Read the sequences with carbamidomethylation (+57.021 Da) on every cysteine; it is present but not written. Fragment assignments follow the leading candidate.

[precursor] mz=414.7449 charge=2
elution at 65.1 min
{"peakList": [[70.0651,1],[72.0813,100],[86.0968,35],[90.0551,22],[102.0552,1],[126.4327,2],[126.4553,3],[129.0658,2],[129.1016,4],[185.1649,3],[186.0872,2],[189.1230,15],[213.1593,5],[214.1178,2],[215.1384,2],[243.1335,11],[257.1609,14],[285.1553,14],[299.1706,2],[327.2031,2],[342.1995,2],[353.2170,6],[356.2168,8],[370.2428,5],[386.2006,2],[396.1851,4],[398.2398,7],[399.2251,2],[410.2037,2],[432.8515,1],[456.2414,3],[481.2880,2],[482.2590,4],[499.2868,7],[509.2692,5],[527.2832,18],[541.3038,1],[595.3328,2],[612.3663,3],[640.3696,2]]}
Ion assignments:
y1+: 90.0551
y2+: 189.1230
b2+: 129.0658
b3+: 186.0872
b4+: 285.1553
b5+: 398.2398
b6+: 527.2832
b7+: 640.3696
b6-H2O+: 509.2692
a4+: 257.1609
a5+: 370.2428
a6+: 499.2868
int VI-CO: 185.1649
int VI: 213.1593
int GGV: 214.1178
int IE-CO: 215.1384
int IE: 243.1335
int GGVI: 327.2031
int VIE: 342.1995
int IEL: 356.2168
int GVIE: 399.2251
imm. V: 72.0813
imm. L/I: 86.0968
imm. E: 102.0552
First choice: AGGVIELVA
Est. probability: 99%
Modified residues: none | Molecular formula: C37H65N9O12 | Monoisotopic mass: 827.4753 Da | Explained intensity: 87% | Cleavages seen: 7 of 8 | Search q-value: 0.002 | Termini: one end was not made by the enzyme | Stretches of unproven order: A1-G2

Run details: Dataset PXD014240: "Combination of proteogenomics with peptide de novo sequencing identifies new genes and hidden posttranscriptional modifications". The sample material stems from Sordaria macrospora. Conditions of this sample: strain: R19027 (wild type); genotype: wild type; genome: PRJNA391581; material: mycelium; time: 7 days; medium: BMM liquid medium; method: trypsin digestion, pH 8. Proteolysis was carried out with trypsin.